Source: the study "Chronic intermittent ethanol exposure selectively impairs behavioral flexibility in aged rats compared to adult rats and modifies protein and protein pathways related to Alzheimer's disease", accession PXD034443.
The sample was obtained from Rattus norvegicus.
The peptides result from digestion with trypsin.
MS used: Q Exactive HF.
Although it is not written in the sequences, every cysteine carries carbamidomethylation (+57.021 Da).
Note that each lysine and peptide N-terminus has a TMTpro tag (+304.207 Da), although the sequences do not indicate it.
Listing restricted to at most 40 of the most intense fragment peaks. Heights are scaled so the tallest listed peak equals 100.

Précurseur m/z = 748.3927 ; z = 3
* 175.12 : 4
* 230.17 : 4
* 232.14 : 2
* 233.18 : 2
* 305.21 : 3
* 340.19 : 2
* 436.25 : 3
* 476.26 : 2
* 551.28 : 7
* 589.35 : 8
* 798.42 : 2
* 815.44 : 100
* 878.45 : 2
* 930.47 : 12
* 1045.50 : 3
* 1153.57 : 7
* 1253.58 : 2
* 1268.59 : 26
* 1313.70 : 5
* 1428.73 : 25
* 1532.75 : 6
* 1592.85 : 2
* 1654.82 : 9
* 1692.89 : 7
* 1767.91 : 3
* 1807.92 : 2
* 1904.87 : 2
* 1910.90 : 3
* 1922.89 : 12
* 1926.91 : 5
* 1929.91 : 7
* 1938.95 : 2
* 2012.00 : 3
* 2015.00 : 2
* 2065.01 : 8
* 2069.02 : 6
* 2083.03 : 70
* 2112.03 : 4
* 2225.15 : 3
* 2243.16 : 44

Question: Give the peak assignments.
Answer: y1 = 175.12; y2 = 232.14; y4 = 476.26; y5 = 589.35; y7 = 815.44; y8 = 930.47; y9 = 1045.50; y12 = 1692.89; y13 = 1807.92; b1 = 436.25; b2 = 551.28; b6 = 1313.70; b7 = 1428.73; b9 = 1654.82; b10 = 1767.91; y7-NH3 = 798.42; prec = 2243.16; PEL internal = 340.19; cleaved tag = 305.21

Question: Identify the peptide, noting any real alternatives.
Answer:
  MDTNKDDPELMLGR (confidence 99%)

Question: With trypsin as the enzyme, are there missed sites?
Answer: 1 left uncut: after K5.